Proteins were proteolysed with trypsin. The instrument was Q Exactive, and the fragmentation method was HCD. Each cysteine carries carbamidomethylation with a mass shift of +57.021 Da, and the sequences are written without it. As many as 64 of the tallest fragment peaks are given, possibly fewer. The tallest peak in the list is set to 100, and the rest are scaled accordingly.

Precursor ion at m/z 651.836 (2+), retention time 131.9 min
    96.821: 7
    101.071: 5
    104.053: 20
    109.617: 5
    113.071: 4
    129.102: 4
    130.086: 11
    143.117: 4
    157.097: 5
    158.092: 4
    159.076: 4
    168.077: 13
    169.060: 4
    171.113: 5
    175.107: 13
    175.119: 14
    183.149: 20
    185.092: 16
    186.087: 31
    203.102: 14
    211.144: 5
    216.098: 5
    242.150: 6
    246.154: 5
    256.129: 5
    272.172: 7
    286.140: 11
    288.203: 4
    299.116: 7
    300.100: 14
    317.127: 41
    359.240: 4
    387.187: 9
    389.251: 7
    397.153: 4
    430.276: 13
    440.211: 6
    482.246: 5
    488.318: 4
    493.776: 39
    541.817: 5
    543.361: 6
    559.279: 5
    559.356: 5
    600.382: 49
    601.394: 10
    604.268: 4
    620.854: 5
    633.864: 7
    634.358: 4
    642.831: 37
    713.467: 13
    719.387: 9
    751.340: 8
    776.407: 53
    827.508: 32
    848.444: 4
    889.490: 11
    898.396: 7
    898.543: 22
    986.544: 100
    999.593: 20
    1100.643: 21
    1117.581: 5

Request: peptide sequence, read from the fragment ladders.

Converting the precursor at m/z 651.836 (2+) to neutral mass gives 1301.657 Da.

y-ion ladder, read starting at the C-terminus, from H2O plus a proton (19.018):
y1 175.119: +156.101 = R
y2 288.203: +113.084 = L/I
y3 389.251: +101.048 = T
y4 488.318: +99.067 = V
y5 559.356: +71.038 = A
y6 719.387: +160.031 = C(+57.02)
y7 776.407: +57.020 = G
y8 889.490: +113.083 = L/I
y9 986.544: +97.054 = P
y10 1117.581: +131.037 = M
Gap from the last y ion to MH+: 185.08 = possibly A + N, or G + Q (order not shown)

b ions in order from the N-terminus, measured from a proton (1.007):
b2 186.087: +185.080 = possibly A + N, or G + Q (order not shown)
b3 317.127: +131.040 = M

Combined: <185.080>MPLGCAVTLR. These steps give only the mass of each gap. I and L are not distinguished.

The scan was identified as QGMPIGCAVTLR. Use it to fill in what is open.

185.080: QG, 185.080 by calculation
Peptide mass: 1301.658 Da (calculated).

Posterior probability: 99%
Peak assignments: {"y1 +R": 175.119, "y2 +L": 288.203, "y3 +T": 389.251, "y4 +V": 488.318, "y5 +A": 559.356, "y6 +C": 719.387, "y7 +G": 776.407, "y8 +I": 889.490, "y9 +P": 986.544, "y9++": 493.776, "y10 +M": 1117.581, "b2 +QG": 186.087, "b3 +M": 317.127, "b2-H2O": 168.077, "b2-NH3": 169.060, "b3-H2O": 299.116, "b3-NH3": 300.100, "b4-NH3": 397.153, "a1": 101.071, "a2": 158.092, "precursor-H2O++": 642.831, "IG-CO internal": 143.117, "IG internal": 171.113, "PI-CO internal": 183.149, "PI internal": 211.144, "imm. M": 104.053}
Apparently also in the isolation window: TTTTANLGIALAR, charge 2, m/z 651.87; its peaks: b2 203.102, y2 246.154, y3 359.240, y4 430.276, y5 543.361, y6 600.382, y7 713.467, y8 827.508, y9 898.543, y10 999.593, y11 1100.643